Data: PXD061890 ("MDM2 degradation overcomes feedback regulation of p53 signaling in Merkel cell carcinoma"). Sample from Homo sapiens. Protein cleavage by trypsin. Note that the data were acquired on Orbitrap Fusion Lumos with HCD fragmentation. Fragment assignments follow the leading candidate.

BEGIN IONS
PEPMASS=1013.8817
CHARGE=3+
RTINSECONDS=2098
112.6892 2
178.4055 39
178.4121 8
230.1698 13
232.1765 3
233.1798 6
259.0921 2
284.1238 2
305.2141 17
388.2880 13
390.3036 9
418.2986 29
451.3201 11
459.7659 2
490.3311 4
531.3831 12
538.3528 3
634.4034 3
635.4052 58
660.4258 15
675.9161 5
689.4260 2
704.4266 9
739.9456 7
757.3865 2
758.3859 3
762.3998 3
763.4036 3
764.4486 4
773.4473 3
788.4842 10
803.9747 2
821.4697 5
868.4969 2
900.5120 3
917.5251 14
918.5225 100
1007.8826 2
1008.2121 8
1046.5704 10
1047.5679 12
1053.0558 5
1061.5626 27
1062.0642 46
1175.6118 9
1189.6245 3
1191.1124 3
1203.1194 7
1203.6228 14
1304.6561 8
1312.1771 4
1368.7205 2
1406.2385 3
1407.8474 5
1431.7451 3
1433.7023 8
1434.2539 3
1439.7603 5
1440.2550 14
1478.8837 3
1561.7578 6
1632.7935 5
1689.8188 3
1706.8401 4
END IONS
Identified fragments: 451.3201 -> y1; 538.3528 -> y2; 635.4052 -> y3; 764.4486 -> y4; 821.4697 -> y5; 918.5225 -> y6; 459.7659 -> y6^2+; 675.9161 -> y7^2+; 1407.8474 -> y8; 704.4266 -> y8^2+; 1478.8837 -> y9; 739.9456 -> y9^2+; 803.9747 -> y10^2+; 868.4969 -> y11^2+; 1062.0642 -> y14^2+; 418.2986 -> b1; 531.3831 -> b2; 660.4258 -> b3; 788.4842 -> b4; 917.5251 -> b5; 1046.5704 -> b6; 1175.6118 -> b7; 1304.6561 -> b8; 1433.7023 -> b9; 1561.7578 -> b10; 1632.7935 -> b11; 1689.8188 -> b12; 1061.5626 -> b13^2+; 1203.1194 -> b16^2+; 1053.0558 -> b13-NH3^2+; 390.3036 -> a1; 1007.8826 -> parent-H2O^3+; 1008.2121 -> parent-NH3^3+; 259.0921 -> internal EE; 284.1238 -> internal PGE; 490.3311 -> internal GK[TMTpro]; 689.4260 -> internal QAGK[TMTpro]; 305.2141 -> whole tag; 1047.5679 -> b6 13C; 1203.6228 -> b16^2+ 13C
Candidates:
* [TMTpro]-ILEQEEEEEQAGK[TMTpro]PGEPSK[TMTpro] (very strong, 99%)
PTMs: a TMTpro tag on the N-terminus, a TMTpro tag on K13 and a TMTpro tag on K19
Calculated mass: 3038.6230 Da
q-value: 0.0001
Protein match: Serrate RNA effector molecule homolog (SRRT, Q9BXP5)
Protein's organism: Homo sapiens
Order not fixed by the main ion series: none